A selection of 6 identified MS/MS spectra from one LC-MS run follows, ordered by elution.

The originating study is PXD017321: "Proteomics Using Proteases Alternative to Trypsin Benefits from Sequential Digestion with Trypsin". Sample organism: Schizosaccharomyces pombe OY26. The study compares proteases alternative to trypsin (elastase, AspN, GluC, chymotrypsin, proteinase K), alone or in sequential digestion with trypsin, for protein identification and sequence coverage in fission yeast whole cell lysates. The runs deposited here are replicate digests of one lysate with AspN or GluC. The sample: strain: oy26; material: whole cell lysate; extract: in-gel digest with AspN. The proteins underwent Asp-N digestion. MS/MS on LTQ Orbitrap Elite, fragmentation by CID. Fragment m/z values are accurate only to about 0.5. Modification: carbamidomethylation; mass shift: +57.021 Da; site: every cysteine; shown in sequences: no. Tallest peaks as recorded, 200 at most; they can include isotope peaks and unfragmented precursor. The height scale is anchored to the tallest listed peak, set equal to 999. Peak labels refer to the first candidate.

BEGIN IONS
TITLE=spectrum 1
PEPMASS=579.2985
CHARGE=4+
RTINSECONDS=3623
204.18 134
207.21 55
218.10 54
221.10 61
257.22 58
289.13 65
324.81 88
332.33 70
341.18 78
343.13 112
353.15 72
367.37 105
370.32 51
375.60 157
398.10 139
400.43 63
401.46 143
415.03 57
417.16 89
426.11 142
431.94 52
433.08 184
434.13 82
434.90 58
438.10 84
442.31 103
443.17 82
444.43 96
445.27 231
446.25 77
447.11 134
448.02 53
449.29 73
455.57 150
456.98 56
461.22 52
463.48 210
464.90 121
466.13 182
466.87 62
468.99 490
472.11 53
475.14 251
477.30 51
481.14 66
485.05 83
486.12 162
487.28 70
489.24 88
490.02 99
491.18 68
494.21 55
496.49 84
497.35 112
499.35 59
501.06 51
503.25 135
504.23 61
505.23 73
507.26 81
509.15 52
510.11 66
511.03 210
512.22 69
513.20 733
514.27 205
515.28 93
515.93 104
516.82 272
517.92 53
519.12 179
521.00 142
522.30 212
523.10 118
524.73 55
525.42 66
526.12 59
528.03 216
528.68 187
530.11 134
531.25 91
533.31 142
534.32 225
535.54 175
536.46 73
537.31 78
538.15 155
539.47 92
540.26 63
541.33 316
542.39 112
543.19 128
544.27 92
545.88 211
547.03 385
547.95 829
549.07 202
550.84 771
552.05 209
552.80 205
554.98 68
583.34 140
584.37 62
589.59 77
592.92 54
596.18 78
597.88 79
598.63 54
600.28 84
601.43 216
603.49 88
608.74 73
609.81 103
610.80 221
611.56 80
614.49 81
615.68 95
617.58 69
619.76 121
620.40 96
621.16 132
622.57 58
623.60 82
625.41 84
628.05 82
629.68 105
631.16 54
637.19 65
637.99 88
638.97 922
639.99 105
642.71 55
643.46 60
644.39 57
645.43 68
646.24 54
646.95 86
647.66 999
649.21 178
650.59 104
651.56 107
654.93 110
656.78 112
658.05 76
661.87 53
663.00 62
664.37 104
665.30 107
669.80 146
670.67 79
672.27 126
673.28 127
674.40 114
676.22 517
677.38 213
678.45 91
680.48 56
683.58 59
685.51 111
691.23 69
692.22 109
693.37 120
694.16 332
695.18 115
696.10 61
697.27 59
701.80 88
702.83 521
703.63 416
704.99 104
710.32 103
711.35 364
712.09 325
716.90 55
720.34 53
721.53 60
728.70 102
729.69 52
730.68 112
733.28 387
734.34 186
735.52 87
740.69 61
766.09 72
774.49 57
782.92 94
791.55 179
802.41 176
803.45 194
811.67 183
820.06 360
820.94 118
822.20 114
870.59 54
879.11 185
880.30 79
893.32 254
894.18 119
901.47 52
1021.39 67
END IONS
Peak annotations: 445.27 = y_4 | 803.45 = y_7 +MNI | 547.95 = y_9^2+ +YK | 583.34 = y_10^2+ +A | 647.66 = y_11^2+ +Q | 711.35 = y_12^2+ +Q | 791.55 = y_13^2+ +C | 820.06 = y_14^2+ +G | 547.03 = y_14^3+ | 343.13 = b_3 +DAR | 513.20 = b_5 +VA | 676.22 = b_6 +Y | 733.28 = b_7 +G | 893.32 = b_8 +C | 1021.39 = b_9 +Q | 610.80 = b_11^2+ +QA | 692.22 = b_12^2+ +Y | 446.25 = y_4 isotope | 514.27 = b_5 isotope | 677.38 = b_6 isotope | 734.34 = b_7 isotope | 894.18 = b_8 isotope
Proposed peptide: DARVAYGCQQAYKMNILKKG (99%)

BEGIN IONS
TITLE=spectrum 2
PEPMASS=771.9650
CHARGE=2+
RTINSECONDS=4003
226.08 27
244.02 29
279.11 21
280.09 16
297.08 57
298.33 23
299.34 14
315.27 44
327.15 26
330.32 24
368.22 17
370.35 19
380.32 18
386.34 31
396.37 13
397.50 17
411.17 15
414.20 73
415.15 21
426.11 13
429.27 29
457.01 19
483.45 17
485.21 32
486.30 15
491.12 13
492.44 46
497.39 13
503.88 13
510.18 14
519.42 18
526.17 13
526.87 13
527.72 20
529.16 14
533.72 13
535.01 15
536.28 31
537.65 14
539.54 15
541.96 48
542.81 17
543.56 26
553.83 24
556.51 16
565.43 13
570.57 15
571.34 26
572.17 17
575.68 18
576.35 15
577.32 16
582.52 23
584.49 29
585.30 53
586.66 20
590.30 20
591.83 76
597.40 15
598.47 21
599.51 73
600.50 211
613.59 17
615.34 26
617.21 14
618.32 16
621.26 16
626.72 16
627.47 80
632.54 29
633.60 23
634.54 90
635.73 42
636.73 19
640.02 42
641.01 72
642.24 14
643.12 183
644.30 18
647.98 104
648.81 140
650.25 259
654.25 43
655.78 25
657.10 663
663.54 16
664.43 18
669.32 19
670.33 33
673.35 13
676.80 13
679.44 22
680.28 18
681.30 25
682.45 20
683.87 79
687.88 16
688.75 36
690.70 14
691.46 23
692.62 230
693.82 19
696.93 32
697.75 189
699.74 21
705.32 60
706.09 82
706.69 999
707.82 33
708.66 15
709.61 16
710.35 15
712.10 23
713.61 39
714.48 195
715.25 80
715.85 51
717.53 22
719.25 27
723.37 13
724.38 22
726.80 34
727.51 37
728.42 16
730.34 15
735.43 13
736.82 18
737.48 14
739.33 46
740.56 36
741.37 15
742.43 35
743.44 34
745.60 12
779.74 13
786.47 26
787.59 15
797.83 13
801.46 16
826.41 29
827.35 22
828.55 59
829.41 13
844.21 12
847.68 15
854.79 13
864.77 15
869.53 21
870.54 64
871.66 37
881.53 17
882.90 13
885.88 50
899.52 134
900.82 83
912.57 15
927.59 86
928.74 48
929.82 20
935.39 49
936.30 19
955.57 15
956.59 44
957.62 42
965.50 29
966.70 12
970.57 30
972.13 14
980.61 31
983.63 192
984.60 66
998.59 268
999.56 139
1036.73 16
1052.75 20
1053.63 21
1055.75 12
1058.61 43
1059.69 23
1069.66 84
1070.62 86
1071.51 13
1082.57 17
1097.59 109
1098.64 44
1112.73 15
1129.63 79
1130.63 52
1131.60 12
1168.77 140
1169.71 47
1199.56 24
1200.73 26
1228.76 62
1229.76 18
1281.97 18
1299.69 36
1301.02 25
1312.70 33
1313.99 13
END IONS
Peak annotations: 1058.61 = y_9 | 1129.63 = y_10 +A | 1228.76 = y_11 +V | 650.25 = y_12^2+ +A | 244.02 = b_2 +DK | 315.27 = b_3 +A | 414.20 = b_4 +V | 485.21 = b_5 +A | 742.43 = b_7 +TR | 870.54 = b_8 +K | 983.63 = b_9 +L | 1070.62 = b_10 +S | 1199.56 = b_11 +E | 600.50 = b_11^2+ | 1312.70 = b_12 +I | 657.10 = b_12^2+ | 706.69 = b_13^2+ +V | 226.08 = b_2-18 | 297.08 = b_3-18 | 724.38 = b_7-18 | 965.50 = b_9-18 | 1053.63 = b_10-17 | 714.48 = y_13^2+ or a_7 | 415.15 = b_4 isotope | 871.66 = b_8 isotope | 984.60 = b_9 isotope | 1059.69 = y_9 isotope | 1071.51 = b_10 isotope | 1130.63 = y_10 isotope | 1229.76 = y_11 isotope
Proposed peptide: DKAVATRKLSEIVL (99%)

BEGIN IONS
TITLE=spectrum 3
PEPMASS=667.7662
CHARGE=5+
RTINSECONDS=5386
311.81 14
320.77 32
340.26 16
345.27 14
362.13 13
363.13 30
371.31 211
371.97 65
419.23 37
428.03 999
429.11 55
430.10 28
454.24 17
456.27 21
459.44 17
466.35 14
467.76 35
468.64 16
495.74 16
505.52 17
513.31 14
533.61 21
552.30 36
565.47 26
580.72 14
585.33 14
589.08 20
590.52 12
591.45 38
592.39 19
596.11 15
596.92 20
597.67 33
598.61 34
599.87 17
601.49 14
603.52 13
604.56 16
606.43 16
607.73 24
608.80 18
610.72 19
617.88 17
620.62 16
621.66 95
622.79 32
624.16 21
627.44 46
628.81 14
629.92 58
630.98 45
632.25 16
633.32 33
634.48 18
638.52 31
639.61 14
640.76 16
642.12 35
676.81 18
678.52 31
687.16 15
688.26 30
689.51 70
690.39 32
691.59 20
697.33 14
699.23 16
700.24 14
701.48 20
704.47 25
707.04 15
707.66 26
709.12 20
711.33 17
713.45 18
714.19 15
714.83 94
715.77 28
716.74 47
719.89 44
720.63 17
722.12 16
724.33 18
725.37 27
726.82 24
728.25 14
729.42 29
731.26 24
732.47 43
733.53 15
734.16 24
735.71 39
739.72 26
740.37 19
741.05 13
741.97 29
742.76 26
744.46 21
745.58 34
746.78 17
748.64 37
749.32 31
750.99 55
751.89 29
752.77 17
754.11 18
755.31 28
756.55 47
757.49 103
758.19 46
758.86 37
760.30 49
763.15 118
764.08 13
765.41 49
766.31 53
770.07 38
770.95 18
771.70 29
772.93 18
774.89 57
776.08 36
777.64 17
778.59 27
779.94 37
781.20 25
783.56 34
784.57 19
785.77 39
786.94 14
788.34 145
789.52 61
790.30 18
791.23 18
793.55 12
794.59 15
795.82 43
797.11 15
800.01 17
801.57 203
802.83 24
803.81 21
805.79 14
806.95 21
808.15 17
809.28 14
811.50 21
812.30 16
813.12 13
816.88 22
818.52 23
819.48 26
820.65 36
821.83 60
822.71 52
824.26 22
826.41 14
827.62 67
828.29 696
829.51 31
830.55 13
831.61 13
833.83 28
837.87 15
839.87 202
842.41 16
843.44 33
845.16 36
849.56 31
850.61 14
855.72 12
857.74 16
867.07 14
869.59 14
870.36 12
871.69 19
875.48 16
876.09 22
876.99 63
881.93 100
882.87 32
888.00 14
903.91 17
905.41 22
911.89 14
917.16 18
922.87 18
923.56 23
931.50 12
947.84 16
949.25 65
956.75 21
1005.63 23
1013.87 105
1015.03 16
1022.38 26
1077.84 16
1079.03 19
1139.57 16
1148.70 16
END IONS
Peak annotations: 757.49 = y_6 | 428.03 = y_7^2+ +P | 714.83 = y_18^3+ | 801.57 = y_20^3+ +ME | 1013.87 = b_18^2+ | 371.31 = y_3-18
Proposed peptide: DATGPKHINMEISRAQFEKLVDPLVRRTI (90%)

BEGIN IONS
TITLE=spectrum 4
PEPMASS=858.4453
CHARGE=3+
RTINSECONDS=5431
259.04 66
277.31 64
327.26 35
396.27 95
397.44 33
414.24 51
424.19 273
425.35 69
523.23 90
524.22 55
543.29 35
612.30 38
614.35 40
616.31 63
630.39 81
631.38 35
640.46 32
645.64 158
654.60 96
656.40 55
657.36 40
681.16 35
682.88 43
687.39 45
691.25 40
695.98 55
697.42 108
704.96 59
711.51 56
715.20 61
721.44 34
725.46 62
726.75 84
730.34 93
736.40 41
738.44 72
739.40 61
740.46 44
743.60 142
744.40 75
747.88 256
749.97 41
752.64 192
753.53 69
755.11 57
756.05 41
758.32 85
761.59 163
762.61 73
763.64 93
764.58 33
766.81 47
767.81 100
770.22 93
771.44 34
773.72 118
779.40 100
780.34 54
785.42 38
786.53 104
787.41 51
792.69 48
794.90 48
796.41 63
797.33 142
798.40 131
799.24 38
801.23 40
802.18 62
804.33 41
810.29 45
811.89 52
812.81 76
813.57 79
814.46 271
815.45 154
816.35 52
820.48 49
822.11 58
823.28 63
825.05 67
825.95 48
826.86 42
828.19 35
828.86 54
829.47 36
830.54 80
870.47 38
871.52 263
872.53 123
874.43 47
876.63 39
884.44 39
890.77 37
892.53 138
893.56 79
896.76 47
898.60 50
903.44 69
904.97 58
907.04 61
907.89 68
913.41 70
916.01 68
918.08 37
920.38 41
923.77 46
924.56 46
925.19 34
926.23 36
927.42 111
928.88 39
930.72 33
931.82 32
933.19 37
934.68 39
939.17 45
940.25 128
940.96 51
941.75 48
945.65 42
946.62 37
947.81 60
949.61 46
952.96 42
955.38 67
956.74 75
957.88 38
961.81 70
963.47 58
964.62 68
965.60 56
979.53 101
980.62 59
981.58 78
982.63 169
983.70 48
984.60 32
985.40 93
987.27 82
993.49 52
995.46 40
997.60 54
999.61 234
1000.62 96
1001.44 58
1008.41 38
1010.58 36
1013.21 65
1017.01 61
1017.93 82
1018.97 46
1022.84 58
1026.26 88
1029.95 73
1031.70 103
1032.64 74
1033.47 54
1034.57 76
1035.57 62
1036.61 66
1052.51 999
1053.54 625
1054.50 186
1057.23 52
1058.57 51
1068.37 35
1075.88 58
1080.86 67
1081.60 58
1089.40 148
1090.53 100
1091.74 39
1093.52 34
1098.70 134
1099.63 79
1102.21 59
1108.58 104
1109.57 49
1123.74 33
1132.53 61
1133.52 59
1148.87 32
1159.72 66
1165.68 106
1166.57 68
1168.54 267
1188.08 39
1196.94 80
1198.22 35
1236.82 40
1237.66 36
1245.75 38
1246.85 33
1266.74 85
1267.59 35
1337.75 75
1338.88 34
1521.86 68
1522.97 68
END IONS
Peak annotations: 955.38 = y_10 | 1052.51 = y_11 +P | 1165.68 = y_12 +I | 1266.74 = y_13 +T | 1337.75 = y_14 +A | 1026.26 = y_20^2+ | 424.19 = b_3 +(ac)-SFF | 523.23 = b_4 +V | 779.40 = b_6 +QK | 892.53 = b_7 +L | 979.53 = b_8 +S | 1108.58 = b_9 +E | 654.60 = b_11^2+ +KA | 1521.86 = b_13 +TI | 761.59 = b_13^2+ | 1089.40 = b_20^2+ | 1168.54 = b_22^2+ +SA | 1196.94 = b_23^2+ +G | 752.64 = b_13-18^2+ | 396.27 = a_3 | 425.35 = b_3 isotope | 780.34 = b_6 isotope | 893.56 = b_7 isotope | 980.62 = b_8 isotope | 1053.54 = y_11 isotope | 1109.57 = b_9 isotope | 1166.57 = y_12 isotope | 1267.59 = y_13 isotope | 1338.88 = y_14 isotope | 1522.97 = b_13 isotope
Proposed peptide: (ac)-SFFVQKLSEKATIPTKGSANSAGY (99%)

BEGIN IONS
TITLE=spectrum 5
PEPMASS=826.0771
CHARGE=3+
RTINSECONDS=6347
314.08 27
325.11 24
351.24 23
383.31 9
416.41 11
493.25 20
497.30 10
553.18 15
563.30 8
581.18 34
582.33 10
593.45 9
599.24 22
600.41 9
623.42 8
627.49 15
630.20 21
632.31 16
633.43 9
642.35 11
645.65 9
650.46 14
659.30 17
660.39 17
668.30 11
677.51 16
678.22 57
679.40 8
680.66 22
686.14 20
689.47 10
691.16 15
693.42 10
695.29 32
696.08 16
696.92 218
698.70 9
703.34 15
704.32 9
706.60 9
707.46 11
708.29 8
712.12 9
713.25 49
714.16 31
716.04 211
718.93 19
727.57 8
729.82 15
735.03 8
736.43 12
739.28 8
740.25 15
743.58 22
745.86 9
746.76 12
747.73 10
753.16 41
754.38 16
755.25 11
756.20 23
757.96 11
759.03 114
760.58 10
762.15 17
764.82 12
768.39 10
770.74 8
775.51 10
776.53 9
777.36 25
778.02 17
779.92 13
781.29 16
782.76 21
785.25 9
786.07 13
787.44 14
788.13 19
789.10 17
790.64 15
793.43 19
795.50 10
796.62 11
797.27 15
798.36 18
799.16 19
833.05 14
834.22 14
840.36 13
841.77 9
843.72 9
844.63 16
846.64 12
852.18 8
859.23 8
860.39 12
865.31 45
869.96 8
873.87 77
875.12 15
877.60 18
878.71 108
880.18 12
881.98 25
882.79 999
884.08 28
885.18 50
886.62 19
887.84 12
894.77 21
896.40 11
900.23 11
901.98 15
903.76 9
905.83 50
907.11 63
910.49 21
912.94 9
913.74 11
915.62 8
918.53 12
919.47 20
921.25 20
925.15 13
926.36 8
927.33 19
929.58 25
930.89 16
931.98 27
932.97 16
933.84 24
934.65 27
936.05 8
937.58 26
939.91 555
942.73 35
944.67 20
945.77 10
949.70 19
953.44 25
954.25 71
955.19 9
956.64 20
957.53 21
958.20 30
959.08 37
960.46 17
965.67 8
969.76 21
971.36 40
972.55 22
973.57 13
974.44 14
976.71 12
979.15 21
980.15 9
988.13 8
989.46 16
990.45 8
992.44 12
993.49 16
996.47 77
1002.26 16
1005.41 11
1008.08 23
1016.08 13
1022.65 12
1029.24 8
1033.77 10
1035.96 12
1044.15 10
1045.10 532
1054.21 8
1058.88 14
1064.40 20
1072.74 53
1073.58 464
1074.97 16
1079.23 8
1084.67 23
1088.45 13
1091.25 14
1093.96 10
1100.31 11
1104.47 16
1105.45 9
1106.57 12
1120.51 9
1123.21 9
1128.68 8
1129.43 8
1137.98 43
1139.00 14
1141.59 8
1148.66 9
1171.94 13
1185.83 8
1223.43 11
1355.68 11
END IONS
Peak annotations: 957.53 = y_8 | 777.36 = y_13^2+ | 882.79 = y_15^2+ +PL | 939.91 = y_16^2+ +N | 696.92 = y_18^3+ +PL | 716.04 = y_19^3+ +G | 759.03 = y_20^3+ +E | 599.24 = b_6 | 314.08 = b_3-18 | 581.18 = b_6-18 | 695.29 = b_7-18 | 582.33 = b_6-18 isotope | 600.41 = b_6 isotope
Proposed peptide: DSEGPLNPLQASYFAKVNEHFL (99%)

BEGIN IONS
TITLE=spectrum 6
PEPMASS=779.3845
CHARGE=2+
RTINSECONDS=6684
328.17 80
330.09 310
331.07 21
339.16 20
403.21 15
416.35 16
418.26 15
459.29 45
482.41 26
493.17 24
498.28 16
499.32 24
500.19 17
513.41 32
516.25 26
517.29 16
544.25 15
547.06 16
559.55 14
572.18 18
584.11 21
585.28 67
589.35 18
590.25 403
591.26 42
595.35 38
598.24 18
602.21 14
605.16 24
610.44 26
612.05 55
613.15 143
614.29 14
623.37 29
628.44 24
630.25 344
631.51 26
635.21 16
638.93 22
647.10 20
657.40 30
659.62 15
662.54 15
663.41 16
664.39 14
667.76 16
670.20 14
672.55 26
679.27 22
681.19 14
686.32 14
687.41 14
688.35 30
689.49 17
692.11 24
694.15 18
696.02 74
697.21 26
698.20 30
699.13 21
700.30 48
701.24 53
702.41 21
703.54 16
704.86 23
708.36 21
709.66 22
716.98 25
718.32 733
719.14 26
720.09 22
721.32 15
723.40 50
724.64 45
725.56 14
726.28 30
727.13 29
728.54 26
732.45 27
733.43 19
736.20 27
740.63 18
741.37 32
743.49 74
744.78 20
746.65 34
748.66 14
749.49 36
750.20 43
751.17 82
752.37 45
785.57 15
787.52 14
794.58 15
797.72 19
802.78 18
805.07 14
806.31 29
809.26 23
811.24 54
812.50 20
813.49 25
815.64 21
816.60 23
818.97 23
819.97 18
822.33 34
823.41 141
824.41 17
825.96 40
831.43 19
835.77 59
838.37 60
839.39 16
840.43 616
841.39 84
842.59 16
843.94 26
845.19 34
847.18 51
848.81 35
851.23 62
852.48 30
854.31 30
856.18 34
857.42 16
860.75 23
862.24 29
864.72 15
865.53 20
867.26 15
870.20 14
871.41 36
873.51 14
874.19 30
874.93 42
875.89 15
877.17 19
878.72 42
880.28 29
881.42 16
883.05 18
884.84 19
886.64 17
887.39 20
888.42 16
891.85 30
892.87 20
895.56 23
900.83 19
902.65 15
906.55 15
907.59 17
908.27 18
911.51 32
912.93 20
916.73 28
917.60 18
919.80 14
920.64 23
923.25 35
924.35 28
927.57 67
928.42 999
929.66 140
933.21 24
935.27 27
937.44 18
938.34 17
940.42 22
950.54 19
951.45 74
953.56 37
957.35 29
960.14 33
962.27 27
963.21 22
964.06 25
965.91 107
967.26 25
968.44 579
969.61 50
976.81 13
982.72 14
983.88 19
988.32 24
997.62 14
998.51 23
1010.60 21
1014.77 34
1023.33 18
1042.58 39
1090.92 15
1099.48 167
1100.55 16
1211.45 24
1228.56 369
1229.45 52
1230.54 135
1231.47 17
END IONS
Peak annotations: 330.09 = y_3 +PDV | 493.17 = y_4 +Y | 590.25 = y_5 +P | 718.32 = y_6 +Q | 928.42 = y_8 +PI | 1042.58 = y_9 +N | 1099.48 = y_10 +G | 1230.54 = y_11 +M | 328.17 = b_3 +DVI | 516.25 = b_5 +MG | 630.25 = b_6 +N | 840.43 = b_8 +PI | 968.44 = b_9 +Q | 1228.56 = b_11 +PY | 700.30 = y_6-18 | 701.24 = y_6-17 | 613.15 = b_6-17 | 822.33 = b_8-18 | 823.41 = b_8-17 | 951.45 = b_9-17 | 591.26 = y_5 isotope | 614.29 = b_6-17 isotope | 702.41 = y_6-17 isotope | 719.14 = y_6 isotope | 824.41 = b_8-17 isotope | 841.39 = b_8 isotope | 969.61 = b_9 isotope | 1100.55 = y_10 isotope | 1229.45 = b_11 isotope | 1231.47 = y_11 isotope
Proposed peptide: DVIMGNPIQPYPDV (99%)